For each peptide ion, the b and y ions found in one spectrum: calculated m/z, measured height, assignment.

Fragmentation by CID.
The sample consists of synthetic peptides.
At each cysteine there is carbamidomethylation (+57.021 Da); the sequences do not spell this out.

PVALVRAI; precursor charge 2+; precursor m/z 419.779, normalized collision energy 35
642.430 ... 100.0 (y6)
197.128 ... 28.0 (b2)
458.309 ... 20.0 (y4)
571.393 ... 19.0 (y5)
268.166 ... 14.0 (b3)
381.250 ... 10.0 (b4)
359.240 ... 7.0 (y3)
741.498 ... 7.0 (y7)
354.232 ... 6.0 (b7++)
318.713 ... 4.0 (b6++)
480.318 ... 3.0 (b5)
707.456 ... 2.0 (b7)
636.419 ... 1.0 (b6)

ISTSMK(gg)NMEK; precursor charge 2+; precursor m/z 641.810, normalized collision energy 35
541.752 ... 100.0 (y8++)
585.268 ... 94.0 (y9++)
763.377 ... 41.0 (y5)
981.449 ... 28.0 (y7)
521.239 ... 27.0 (y4)
894.417 ... 25.0 (y6)
1082.497 ... 16.0 (y8)
1136.507 ... 16.0 (b9)
568.757 ... 15.0 (b9++)
762.381 ... 13.0 (b6)
491.228 ... 8.0 (y7++)
276.155 ... 7.0 (y2)
389.203 ... 6.0 (b4)
407.196 ... 6.0 (y3)
447.712 ... 6.0 (y6++)
1007.465 ... 6.0 (b8)
504.236 ... 5.0 (b8++)
520.244 ... 5.0 (b5)
876.424 ... 5.0 (b7)
1169.529 ... 5.0 (y9)
302.171 ... 4.0 (b3)
382.192 ... 4.0 (y5++)
201.123 ... 3.0 (b2)
438.716 ... 2.0 (b7++)

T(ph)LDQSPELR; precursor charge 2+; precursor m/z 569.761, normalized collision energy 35
514.298 ... 100.0 (y4)
601.330 ... 82.0 (y5)
538.191 ... 76.0 (b4)
729.389 ... 67.0 (y6)
844.416 ... 63.0 (y7)
625.223 ... 46.0 (b5)
295.105 ... 27.0 (b2)
288.203 ... 25.0 (y2)
175.119 ... 20.0 (y1)
410.132 ... 19.0 (b3)
422.712 ... 15.0 (y7++)
301.169 ... 8.0 (y5++)
417.246 ... 8.0 (y3)
479.254 ... 6.0 (y8++)
964.402 ... 6.0 (b8)
365.198 ... 5.0 (y6++)
851.318 ... 5.0 (b7)
957.500 ... 5.0 (y8)
722.276 ... 2.0 (b6)
257.653 ... 1.0 (y4++)

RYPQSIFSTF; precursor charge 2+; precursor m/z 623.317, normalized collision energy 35
745.399 ... 100.0 (b6)
892.468 ... 64.8 (b7)
540.777 ... 52.7 (b9++)
501.234 ... 45.9 (y4)
979.500 ... 32.4 (b8)
267.134 ... 23.0 (y2)
614.318 ... 21.6 (y5)
354.166 ... 16.2 (y3)
446.737 ... 16.2 (b7++)
1080.547 ... 14.9 (b9)
545.283 ... 13.5 (b4)
926.462 ... 12.2 (y8)
320.172 ... 10.8 (b2)
490.253 ... 6.8 (b8++)
632.315 ... 6.8 (b5)
701.350 ... 6.8 (y6)
373.203 ... 1.4 (b6++)

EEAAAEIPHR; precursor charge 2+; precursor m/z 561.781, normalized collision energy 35
409.231 ... 100.0 (y3)
722.394 ... 36.0 (y6)
651.357 ... 33.0 (y5)
522.315 ... 30.0 (y4)
714.330 ... 24.0 (b7)
312.178 ... 17.0 (y2)
432.738 ... 16.0 (y8++)
793.432 ... 16.0 (y7)
864.469 ... 15.0 (y8)
601.246 ... 11.0 (b6)
330.130 ... 7.0 (b3)
472.204 ... 6.0 (b5)
259.092 ... 5.0 (b2)
401.167 ... 5.0 (b4)
948.442 ... 5.0 (b9)
175.119 ... 3.0 (y1)
361.701 ... 2.0 (y6++)
397.219 ... 2.0 (y7++)
497.259 ... 2.0 (y9++)